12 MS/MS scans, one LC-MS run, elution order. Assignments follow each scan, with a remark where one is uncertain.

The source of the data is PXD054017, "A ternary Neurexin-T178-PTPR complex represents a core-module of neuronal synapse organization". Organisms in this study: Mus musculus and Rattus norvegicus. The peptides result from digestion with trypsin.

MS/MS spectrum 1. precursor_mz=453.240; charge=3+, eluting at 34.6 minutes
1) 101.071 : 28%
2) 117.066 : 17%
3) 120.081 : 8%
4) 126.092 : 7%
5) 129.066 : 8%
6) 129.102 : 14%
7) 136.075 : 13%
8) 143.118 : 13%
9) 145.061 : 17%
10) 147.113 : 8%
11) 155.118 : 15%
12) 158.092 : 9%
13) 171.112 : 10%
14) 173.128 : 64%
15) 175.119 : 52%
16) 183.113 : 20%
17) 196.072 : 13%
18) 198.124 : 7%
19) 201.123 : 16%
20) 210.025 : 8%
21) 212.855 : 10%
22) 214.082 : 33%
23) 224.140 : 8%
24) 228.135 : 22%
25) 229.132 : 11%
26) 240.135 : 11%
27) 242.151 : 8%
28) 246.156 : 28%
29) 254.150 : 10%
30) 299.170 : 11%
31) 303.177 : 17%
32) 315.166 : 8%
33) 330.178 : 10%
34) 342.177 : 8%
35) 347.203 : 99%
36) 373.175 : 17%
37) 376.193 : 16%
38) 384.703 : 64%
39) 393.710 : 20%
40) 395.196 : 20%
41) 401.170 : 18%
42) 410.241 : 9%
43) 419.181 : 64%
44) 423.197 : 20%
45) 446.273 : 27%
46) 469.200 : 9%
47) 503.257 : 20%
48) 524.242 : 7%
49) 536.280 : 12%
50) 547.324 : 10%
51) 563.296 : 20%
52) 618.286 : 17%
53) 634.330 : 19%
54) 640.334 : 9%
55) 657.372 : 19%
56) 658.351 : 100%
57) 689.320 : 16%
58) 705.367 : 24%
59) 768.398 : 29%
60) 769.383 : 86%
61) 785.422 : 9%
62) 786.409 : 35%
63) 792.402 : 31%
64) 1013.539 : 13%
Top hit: GSSLGGLQQ[Ammonia-loss]TVTAR - leaning; alternatively GSSLGGLQ[Ammonia-loss]QTVTAR - doubtful
Peak identities, assuming the first:
- 101.07: imm Q
- 117.07: a2
- 143.12: internal LG-CO
- 145.06: b2
- 158.09: y1-NH3
- 171.11: internal LG
- 173.13: internal SL-CO
- 175.12: y1
- 183.11: internal SL-H2O
- 201.12: internal SL
- 214.08: b3-H2O
- 228.14: internal LGG
- 229.13: y2-NH3
- 242.15: internal LQ
- 246.16: y2
- 299.17: internal GLQ
- 315.17: internal SLGG
- 330.18: y3-NH3
- 347.20: y3
- 384.70: y7-H2O++
- 393.71: y7++
- 446.27: y4
- 547.32: y5
- 640.33: y6-H2O
- 658.35: y6
- 768.40: y7-H2O
- 769.38: y7-NH3
- 786.41: y7
- 1013.54: y10

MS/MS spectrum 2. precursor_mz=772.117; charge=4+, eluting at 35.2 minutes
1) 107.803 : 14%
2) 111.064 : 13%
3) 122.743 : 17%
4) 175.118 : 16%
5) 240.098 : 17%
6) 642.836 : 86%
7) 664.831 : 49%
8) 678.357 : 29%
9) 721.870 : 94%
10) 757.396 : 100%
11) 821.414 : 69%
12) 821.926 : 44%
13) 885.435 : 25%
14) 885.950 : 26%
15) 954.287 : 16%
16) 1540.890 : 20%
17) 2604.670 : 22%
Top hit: VSHVC[Carbamidomethyl]SQTN[Deamidated]GSSAQQASAPPAPDRYEALR - leaning; alternatively VSHVC[Carbamidomethyl]SQTNGSSAQQASAPPAPDRYEALR at M+1 - doubtful; alternatively VSHVC[Carbamidomethyl]SQTNGSSAQ[Deamidated]QASAPPAPDRYEALR - doubtful
Peak identities, assuming the first:
- 175.12: y1
- 642.84: y11++
- 678.36: y12++
- 721.87: y13++
- 757.40: y14++
- 821.41: y15++
- 885.44: y16++

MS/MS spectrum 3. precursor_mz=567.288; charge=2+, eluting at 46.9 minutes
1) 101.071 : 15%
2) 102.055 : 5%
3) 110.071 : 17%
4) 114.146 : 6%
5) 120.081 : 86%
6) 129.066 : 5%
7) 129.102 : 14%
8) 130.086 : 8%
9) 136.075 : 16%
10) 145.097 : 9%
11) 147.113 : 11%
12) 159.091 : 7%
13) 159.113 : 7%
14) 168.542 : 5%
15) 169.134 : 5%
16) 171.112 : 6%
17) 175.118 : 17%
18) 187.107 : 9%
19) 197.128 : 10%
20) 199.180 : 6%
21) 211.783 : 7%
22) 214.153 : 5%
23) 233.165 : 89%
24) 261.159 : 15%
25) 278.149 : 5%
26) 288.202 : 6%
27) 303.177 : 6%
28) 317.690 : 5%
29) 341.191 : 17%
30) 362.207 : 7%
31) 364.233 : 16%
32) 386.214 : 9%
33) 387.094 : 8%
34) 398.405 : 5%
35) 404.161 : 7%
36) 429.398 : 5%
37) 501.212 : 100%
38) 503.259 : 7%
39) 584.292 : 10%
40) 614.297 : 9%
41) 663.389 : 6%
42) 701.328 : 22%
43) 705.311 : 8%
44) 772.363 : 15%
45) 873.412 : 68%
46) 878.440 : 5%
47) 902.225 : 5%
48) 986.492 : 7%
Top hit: FITASLPC[Carbamidomethyl]N[Ammonia-loss]K - leaning
Peak identities:
- 120.08: imm F
- 129.10: y1-H2O
- 130.09: y1-NH3
- 147.11: y1
- 233.17: a2
- 261.16: b2
- 362.21: b3
- 404.16: y3
- 501.21: y4
- 614.30: y5
- 701.33: y6
- 772.36: y7
- 873.41: y8
- 986.49: y9

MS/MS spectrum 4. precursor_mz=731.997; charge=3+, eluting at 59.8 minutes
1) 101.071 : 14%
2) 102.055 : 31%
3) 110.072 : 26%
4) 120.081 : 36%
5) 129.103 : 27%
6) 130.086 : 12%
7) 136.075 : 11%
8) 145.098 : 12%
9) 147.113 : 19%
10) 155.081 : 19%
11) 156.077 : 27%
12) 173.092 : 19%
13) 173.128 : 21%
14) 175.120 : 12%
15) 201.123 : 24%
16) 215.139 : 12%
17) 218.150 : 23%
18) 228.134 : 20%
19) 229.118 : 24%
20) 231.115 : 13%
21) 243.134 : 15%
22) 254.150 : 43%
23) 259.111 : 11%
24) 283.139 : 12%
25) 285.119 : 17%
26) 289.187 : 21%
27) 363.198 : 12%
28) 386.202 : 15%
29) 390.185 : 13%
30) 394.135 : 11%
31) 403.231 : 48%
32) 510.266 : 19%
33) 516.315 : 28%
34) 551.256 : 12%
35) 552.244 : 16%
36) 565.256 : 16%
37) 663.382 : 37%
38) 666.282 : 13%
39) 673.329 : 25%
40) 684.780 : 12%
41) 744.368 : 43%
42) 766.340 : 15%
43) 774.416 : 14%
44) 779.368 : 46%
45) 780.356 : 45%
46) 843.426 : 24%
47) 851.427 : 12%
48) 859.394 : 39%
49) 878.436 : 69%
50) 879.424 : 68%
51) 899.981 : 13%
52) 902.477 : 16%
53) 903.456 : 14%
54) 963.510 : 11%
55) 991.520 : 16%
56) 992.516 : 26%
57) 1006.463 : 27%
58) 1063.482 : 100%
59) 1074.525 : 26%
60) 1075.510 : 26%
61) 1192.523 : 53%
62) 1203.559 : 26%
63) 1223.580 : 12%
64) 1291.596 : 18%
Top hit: LSQEYESIDPGQQFTWEH - doubtful
Peak identities:
- 101.07: imm Q
- 102.06: imm E
- 110.07: imm H
- 120.08: imm F
- 136.08: imm Y
- 156.08: y1
- 173.13: a2
- 201.12: b2
- 285.12: y2
- 565.26: y9++

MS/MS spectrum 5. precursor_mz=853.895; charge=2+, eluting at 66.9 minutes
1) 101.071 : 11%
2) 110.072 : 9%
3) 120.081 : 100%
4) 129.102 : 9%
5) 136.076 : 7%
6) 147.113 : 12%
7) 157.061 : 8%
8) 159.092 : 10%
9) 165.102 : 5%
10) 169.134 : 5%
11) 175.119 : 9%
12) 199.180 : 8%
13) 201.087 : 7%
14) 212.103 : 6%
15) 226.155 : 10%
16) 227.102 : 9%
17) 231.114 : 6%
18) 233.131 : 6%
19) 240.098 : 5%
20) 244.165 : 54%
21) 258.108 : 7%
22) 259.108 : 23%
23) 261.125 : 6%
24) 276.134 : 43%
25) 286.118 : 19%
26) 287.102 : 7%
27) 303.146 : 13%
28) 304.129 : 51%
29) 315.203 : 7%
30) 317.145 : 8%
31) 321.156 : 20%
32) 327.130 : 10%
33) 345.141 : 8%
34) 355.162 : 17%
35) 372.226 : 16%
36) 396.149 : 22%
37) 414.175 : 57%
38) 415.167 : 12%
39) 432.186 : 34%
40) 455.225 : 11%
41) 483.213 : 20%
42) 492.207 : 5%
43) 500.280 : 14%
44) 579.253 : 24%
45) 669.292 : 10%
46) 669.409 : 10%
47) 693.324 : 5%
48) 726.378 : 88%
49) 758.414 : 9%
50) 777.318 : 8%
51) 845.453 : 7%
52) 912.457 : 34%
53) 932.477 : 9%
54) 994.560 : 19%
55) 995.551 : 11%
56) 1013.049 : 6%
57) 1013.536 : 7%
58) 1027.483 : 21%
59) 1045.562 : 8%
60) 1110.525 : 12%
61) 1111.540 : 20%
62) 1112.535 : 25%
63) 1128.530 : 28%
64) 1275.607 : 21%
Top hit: [Formyl]-QFQFTDWPEQGAPK - fairly confident
Peak identities:
- 101.07: imm Q
- 120.08: imm F
- 129.10: y1-H2O
- 147.11: y1
- 157.06: b1
- 159.09: imm W
- 226.16: y2-H2O
- 227.10: internal PE
- 240.10: internal EQ-H2O
- 244.17: y2
- 258.11: internal EQ
- 276.13: a2
- 286.12: b2-H2O
- 287.10: b2-NH3
- 304.13: b2
- 315.20: y3
- 355.16: internal PEQ
- 372.23: y4
- 414.18: b3-H2O
- 432.19: b3
- 492.21: internal QFTD
- 500.28: y5
- 579.25: b4
- 693.32: y12-H2O++
- 726.38: y7
- 777.32: b6-H2O
- 912.46: y8
- 1027.48: y9
- 1110.53: y10-H2O
- 1128.53: y10
- 1275.61: y11

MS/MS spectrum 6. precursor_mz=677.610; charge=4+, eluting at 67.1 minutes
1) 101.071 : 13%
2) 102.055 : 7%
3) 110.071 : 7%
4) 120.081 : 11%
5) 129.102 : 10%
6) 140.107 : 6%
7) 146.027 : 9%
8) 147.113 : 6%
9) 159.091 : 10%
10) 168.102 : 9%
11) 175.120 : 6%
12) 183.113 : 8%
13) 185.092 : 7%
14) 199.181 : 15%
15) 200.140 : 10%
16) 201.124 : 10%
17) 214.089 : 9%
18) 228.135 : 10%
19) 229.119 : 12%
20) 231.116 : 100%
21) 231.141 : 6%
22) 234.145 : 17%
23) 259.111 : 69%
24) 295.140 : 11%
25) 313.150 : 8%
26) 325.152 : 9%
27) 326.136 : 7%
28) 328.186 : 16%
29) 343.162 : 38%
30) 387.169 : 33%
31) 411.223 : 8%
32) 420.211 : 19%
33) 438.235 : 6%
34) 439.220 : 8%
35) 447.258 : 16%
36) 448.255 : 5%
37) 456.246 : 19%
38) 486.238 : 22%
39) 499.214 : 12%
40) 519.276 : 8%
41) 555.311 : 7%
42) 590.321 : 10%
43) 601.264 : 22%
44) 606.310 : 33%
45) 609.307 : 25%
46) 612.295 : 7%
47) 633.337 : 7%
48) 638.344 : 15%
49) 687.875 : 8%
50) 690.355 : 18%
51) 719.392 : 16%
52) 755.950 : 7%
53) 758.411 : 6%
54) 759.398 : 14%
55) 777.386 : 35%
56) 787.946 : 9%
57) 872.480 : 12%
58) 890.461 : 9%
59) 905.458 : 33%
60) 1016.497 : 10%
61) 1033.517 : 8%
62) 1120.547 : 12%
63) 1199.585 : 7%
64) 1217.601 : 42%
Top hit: FFLGTAVSLQVDIVPSQGEISVGESK - fairly confident
Peak identities:
- 101.07: imm Q
- 102.06: imm E
- 120.08: imm F
- 129.10: y1-H2O
- 147.11: y1
- 234.15: y2
- 295.14: b2
- 313.15: internal PSQ
- 328.19: internal VDI
- 343.16: internal QVD
- 420.21: y4
- 456.25: internal LQVD
- 499.21: internal PSQGE
- 519.28: y5
- 606.31: y6
- 609.31: y12++
- 612.30: internal PSQGEI
- 719.39: y7
- 905.46: y9
- 1016.50: y10-NH3
- 1033.52: y10
- 1120.55: y11
- 1199.59: y12-H2O
- 1217.60: y12

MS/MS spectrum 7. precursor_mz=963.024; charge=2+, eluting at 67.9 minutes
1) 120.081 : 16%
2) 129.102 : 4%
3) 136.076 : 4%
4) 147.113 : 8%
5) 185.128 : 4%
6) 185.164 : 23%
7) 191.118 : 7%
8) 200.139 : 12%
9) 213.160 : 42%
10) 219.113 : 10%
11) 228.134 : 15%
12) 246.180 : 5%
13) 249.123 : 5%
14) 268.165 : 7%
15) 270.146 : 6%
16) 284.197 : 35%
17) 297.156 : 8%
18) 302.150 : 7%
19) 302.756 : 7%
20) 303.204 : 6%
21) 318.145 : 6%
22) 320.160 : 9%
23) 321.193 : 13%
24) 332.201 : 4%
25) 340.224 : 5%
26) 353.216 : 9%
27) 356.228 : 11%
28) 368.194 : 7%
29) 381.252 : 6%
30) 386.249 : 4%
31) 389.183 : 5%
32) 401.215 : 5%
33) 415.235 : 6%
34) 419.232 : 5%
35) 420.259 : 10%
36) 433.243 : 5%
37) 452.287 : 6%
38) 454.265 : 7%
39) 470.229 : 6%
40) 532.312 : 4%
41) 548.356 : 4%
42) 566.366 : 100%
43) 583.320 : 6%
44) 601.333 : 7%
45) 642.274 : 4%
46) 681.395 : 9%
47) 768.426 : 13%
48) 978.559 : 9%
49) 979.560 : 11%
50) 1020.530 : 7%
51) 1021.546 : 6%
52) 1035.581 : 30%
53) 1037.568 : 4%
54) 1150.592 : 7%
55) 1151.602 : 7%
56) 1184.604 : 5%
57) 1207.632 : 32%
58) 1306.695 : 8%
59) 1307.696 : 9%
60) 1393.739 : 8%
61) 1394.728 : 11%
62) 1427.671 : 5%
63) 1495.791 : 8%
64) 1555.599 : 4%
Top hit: unidentified

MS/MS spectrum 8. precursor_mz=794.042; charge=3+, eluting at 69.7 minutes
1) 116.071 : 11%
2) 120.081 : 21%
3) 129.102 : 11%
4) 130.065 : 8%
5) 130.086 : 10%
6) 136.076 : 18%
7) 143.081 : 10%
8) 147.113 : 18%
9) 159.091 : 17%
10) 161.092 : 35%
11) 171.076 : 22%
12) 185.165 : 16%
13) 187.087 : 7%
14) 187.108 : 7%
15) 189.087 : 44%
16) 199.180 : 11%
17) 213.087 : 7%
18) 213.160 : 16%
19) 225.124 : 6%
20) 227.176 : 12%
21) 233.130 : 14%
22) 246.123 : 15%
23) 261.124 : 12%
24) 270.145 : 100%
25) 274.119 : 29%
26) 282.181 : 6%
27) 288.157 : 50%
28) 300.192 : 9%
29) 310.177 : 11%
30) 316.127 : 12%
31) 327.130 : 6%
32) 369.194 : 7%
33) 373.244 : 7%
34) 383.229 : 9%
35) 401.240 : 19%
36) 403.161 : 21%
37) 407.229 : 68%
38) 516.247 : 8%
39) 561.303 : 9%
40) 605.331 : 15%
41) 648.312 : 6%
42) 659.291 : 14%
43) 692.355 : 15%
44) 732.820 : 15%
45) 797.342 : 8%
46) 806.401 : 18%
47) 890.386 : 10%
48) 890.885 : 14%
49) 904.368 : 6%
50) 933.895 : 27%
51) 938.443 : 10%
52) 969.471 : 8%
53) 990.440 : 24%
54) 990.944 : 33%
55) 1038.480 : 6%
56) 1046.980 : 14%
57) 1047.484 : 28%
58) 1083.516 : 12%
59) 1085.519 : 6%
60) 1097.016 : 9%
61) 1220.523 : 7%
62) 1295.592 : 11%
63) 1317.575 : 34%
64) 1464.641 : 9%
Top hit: TSVLLSWEFPDNYNSPTPYK plus a sodium ion in place of a proton (+21.982 Da), site not determined - fairly confident
Peak identities:
- 120.08: imm F
- 129.10: y1-H2O
- 130.09: y1-NH3
- 136.08: imm Y
- 147.11: y1
- 159.09: imm W
- 161.09: a2
- 171.08: b2-H2O
- 185.17: internal VL-CO
- 187.11: internal SV
- 189.09: b2
- 199.18: internal LL-CO
- 213.16: internal VL
- 227.18: internal LL
- 233.13: internal PY-CO
- 246.12: internal SW-CO
- 261.12: internal PY
- 270.15: b3-H2O
- 274.12: internal SW
- 282.18: internal SVL-H2O
- 288.16: b3
- 300.19: internal SVL
- 310.18: y2
- 316.13: internal WE
- 373.24: a4
- 383.23: b4-H2O
- 401.24: b4
- 403.16: internal SWE
- 407.23: y3
- 516.25: internal LSWE
- 605.33: y5
- 659.29: y11++
- 692.36: y6
- 732.82: y12++
- 797.34: y13++
- 806.40: y7
- 890.39: y14++
- 890.89: y14++ M+1
- 933.90: y15++
- 969.47: y8
- 990.44: y16++
- 990.94: y16++ M+1
- 1038.48: y17-NH3++
- 1046.98: y17++
- 1047.48: y17++ M+1
- 1083.52: y9
- 1220.52: y10
- 1317.58: y11
- 1464.64: y12

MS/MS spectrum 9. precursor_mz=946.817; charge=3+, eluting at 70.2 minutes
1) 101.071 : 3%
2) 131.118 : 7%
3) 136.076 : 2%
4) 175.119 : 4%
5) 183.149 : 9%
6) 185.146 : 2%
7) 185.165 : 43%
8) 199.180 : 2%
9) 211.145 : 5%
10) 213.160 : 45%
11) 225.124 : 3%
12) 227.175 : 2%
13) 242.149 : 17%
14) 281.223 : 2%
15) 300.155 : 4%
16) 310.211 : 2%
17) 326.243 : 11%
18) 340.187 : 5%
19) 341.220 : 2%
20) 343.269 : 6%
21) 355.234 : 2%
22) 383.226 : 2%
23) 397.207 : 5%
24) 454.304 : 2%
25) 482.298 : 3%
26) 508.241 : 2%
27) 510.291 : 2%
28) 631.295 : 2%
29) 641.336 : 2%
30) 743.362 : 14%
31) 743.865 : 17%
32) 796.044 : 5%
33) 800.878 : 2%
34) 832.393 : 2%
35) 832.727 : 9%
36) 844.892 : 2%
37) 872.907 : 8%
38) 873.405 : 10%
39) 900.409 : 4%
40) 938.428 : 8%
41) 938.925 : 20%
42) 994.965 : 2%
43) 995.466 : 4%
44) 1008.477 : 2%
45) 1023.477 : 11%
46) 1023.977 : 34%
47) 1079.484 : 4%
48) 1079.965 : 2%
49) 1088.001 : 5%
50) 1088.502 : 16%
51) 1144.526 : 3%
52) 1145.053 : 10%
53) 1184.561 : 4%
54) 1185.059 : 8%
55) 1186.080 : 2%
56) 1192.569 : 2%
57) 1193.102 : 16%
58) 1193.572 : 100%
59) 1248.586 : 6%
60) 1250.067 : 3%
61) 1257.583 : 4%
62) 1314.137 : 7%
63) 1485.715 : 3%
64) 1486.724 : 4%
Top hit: VILQPLEGIMGSDYINANYVD[Dehydrated]GYRR - fairly confident
Peak identities:
- 101.07: imm Q
- 136.08: imm Y
- 175.12: y1
- 185.17: a2
- 213.16: b2
- 300.16: internal LEG
- 326.24: b3
- 340.19: internal PLE
- 355.23: internal ILQ
- 397.21: internal PLEG
- 454.30: b4
- 510.29: internal PLEGI
- 631.30: y5-NH3
- 641.34: internal PLEGIM
- 743.36: y12++
- 743.87: y12++ M+1
- 800.88: y13++
- 872.91: y15++
- 873.41: y15++ M+1
- 938.43: y16++
- 994.97: y17++
- 995.47: y17++ M+1
- 1023.48: y18++
- 1079.48: y19-NH3++
- 1088.00: y19++
- 1144.53: y20++
- 1184.56: y21-NH3++
- 1185.06: y21-NH3++ M+1
- 1248.59: y22-NH3++
- 1485.72: y12
- 1486.72: y12 M+1

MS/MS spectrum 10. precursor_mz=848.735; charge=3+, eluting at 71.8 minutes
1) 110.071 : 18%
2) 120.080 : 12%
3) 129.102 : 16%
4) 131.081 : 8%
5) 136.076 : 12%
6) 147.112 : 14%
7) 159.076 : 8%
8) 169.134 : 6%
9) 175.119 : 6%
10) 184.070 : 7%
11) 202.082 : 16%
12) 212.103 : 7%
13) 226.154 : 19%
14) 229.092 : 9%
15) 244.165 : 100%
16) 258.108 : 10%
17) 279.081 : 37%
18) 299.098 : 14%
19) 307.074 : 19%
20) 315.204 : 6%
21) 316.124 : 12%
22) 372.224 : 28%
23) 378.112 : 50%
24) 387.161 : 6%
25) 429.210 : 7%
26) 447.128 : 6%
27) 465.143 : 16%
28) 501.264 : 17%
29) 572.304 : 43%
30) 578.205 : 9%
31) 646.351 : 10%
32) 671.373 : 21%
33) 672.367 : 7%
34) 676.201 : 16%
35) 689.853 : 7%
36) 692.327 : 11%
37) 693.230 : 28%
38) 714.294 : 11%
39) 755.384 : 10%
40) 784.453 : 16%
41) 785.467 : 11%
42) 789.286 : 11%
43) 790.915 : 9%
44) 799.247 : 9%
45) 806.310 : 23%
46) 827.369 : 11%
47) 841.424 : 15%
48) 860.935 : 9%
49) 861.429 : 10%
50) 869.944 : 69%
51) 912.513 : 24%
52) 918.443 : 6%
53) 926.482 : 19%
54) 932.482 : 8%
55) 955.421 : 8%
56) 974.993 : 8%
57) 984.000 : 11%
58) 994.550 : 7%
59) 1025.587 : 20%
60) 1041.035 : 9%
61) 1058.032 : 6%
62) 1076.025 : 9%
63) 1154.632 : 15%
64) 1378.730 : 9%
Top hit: C[Pyro-carbamidomethyl]YASNNLGTAMSHEIQLVAEGAPK - leaning
Peak identities:
- 110.07: imm H
- 129.10: y1-H2O
- 131.08: internal AS-CO
- 136.08: imm Y
- 147.11: y1
- 159.08: internal AS
- 184.07: internal SN-H2O
- 202.08: internal SN
- 226.15: y2-H2O
- 229.09: internal NN
- 244.17: y2
- 258.11: internal AEG
- 279.08: a2
- 307.07: b2
- 315.20: y3
- 316.12: internal SNN
- 372.22: y4
- 378.11: b3
- 387.16: internal ASNN
- 429.21: internal SNNL
- 447.13: b4-H2O
- 465.14: b4
- 501.26: y5
- 572.30: y6
- 646.35: y12++
- 671.37: y7
- 676.20: b6-NH3
- 693.23: b6
- 755.38: y14++
- 784.45: y8
- 789.29: b7-NH3
- 790.92: y15++
- 806.31: b7
- 841.42: y16++
- 860.94: y17-H2O++
- 861.43: y17-NH3++
- 869.94: y17++
- 912.51: y9
- 926.48: y18++
- 974.99: y19-NH3++
- 1025.59: y10
- 1154.63: y11
- 1378.73: y13

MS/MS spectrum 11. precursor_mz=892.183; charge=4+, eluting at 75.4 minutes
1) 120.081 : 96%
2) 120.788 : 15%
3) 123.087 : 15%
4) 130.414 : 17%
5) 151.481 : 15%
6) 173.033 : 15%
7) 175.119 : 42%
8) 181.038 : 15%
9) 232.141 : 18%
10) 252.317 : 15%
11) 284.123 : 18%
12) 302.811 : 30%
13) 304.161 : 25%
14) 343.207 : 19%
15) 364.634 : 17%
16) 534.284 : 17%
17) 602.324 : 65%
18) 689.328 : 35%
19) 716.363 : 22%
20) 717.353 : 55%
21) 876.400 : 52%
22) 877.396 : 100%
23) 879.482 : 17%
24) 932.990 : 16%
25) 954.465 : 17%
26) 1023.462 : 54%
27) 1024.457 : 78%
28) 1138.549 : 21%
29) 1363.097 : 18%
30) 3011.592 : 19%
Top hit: EGFQGC[Carbamidomethyl]LASVDLNGRLPDLISDALFC[Carbamidomethyl]N[Deamidated]GQIER - tentative; alternatively EGFQGC[Carbamidomethyl]LASVDLN[Deamidated]GRLPDLISDALFC[Carbamidomethyl]NGQIER - doubtful
Peak identities, assuming the first:
- 120.08: imm F
- 175.12: y1
- 304.16: y2
- 602.32: y5
- 717.35: y6
- 876.40: y15++
- 877.40: y7
- 1024.46: y8

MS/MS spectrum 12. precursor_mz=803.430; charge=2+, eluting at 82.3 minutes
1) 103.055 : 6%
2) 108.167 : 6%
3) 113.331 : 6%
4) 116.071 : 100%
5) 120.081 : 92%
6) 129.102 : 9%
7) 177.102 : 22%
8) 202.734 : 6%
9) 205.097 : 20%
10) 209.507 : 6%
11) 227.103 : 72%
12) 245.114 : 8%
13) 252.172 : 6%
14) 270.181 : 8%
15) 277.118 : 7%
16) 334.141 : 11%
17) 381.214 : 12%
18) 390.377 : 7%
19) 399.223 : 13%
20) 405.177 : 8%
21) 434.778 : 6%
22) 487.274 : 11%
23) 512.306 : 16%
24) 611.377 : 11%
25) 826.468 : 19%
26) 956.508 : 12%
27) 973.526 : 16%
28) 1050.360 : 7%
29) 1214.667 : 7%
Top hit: [Formyl]-LKEIVTNFLAGFEP - fairly confident; alternatively LK[Formyl]EIVTNFLAGFEP - doubtful
Peak identities, assuming the first:
- 116.07: y1
- 120.08: imm F
- 177.10: internal GF-CO
- 205.10: internal GF
- 227.10: y2-H2O
- 245.11: y2
- 252.17: b2-H2O
- 270.18: b2
- 277.12: internal FE
- 334.14: internal GFE
- 381.21: b3-H2O
- 399.22: b3
- 405.18: internal AGFE
- 487.27: b8++
- 512.31: b4
- 611.38: b5
- 826.47: b7
- 956.51: b8-NH3
- 973.53: b8
- 1214.67: b11